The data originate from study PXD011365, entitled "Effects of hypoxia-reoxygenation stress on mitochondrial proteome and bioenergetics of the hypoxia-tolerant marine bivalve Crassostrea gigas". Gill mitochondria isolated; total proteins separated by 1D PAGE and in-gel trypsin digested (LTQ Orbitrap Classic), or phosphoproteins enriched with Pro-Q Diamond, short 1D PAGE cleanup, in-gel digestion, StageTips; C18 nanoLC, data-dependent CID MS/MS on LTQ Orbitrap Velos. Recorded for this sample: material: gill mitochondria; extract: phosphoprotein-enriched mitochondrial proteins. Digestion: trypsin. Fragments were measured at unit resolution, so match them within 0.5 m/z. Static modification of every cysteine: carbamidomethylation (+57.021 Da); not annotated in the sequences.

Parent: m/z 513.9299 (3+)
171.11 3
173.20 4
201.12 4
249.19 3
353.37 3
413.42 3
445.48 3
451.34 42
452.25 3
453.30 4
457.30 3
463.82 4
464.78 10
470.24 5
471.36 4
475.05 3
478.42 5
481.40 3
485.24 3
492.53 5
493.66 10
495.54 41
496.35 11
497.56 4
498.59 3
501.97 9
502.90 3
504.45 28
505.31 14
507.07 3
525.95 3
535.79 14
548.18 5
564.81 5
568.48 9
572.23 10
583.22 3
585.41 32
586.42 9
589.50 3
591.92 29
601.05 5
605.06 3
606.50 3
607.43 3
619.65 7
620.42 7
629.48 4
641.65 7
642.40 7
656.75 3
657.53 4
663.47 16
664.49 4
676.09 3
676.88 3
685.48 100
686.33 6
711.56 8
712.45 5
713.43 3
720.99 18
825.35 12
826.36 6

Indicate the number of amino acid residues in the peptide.
14 residues.

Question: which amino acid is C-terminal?
Residue: arginine (R).

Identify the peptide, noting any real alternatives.
VASLVEEVQSAHDR
Confidence: 0.99

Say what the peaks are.
535.79 y9^2+, 685.48 y12^2+, 720.99 y13^2+, 171.11 b2, 470.24 b5, 451.34 y12-H2O^3+, 585.41 y5 or y10^2+

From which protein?
Dolichyl-diphosphooligosaccharide--protein glycosyltransferase subunit 1 (CGI_10023347, K1QWZ6), residues 469 to 482 (not unique: other genes encoding it, 3).

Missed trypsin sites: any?
It has none.